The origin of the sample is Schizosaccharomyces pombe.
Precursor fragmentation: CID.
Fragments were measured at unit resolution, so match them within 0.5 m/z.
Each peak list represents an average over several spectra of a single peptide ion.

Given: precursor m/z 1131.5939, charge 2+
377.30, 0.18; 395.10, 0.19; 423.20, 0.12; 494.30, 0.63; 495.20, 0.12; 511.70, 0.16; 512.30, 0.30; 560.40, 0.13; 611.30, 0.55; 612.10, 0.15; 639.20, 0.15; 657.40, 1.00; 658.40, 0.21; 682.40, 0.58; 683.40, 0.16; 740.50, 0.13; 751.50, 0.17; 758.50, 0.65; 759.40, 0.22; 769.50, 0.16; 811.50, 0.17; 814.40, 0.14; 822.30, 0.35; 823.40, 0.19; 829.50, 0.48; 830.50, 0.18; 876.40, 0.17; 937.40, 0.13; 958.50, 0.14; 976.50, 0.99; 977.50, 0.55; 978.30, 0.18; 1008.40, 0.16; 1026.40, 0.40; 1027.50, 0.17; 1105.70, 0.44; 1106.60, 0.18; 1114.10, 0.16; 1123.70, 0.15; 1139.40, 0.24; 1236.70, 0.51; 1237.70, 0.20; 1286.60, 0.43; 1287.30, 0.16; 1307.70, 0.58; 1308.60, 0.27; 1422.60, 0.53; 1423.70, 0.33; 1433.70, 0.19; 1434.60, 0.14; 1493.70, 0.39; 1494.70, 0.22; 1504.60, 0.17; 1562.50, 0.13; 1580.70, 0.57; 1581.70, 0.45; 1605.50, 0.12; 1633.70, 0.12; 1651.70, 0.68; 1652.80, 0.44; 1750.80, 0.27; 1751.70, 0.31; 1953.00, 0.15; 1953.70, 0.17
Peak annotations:
- 423.20: y3 +LYK
- 560.40: y4 +H
- 657.40: y5 +P
- 758.50: y6 +T
- 829.50: y7 +A
- 976.50: y8 +F
- 1123.70: y9 +F
- 1236.70: y10 +L
- 1307.70: y11 +A
- 1422.60: y12 +D
- 1493.70: y13 +A
- 1580.70: y14 +S
- 1651.70: y15 +A
- 1750.80: y16 +V
- 876.40: y16^2
- 512.30: b5
- 611.30: b6 +V
- 682.40: b7 +A
- 769.50: b8 +S
- 1026.40: b11 +ADA
- 1139.40: b12 +L
- 1286.60: b13 +F
- 1433.70: b14 +F
- 1504.60: b15 +A
- 1953.00: b19
- 639.20: y5-H2O
- 740.50: y6-H2O
- 811.50: y7-H2O
- 958.50: y8-H2O
- 395.10: b4-H2O
- 494.30: b5-H2O
- 751.50: b8-H2O
- 822.30: b9-H2O
- 937.40: b10-H2O
- 1008.40: b11-H2O
- 658.40: y5 M+1
- 683.40: b7 M+1
- 759.40: y6 M+1
- 830.50: y7 M+1
- 977.50: y8 M+1
- 1027.50: b11 M+1
- 1237.70: y10 M+1
- 1308.60: y11 M+1
- 1423.70: y12 M+1
- 1434.60: b14 M+1
- 1494.70: y13 M+1
- 1581.70: y14 M+1
- 1652.80: y15 M+1
- 1751.70: y16 M+1
Possible sequences:
1) Q[-17.0265]ITSVVASADALFFATPHLYK (prob. 99%)
Modifications: cyclisation to pyroglutamate on Q1 | Formula: C107H160N24O30 | Monoisotopic mass: 2261.1732 Da | Matched intensity: 86% | Bond coverage: 15 of 20 | From protein: Sulfite reductase [NADPH] subunit beta (sir1, Q1K9C2) | Protein's organism: Schizosaccharomyces pombe | Order not fixed by the main ion series: Q1-V5, Y20-K21